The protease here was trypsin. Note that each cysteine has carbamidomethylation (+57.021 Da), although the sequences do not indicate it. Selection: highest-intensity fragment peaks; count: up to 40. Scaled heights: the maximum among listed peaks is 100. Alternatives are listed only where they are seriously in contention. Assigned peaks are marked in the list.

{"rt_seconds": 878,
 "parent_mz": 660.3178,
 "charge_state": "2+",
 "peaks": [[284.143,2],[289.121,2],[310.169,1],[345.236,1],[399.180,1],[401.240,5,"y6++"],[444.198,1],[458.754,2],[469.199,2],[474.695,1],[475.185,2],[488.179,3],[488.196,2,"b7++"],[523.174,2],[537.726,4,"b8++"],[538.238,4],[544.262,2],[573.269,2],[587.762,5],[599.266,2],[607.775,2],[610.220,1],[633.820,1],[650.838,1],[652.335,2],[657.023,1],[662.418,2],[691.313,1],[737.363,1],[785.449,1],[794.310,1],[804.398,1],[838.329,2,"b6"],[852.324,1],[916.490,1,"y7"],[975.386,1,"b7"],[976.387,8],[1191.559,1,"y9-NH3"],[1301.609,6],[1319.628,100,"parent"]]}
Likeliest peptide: [Gln->pyro-Glu]-QYEDRYHVVK
Chance of being right: 0.90
Alternative assignments: -
Calculated mass: 1318.6306 Da; Share of listed intensity explained: 64%; Cleavages seen: 5 of 9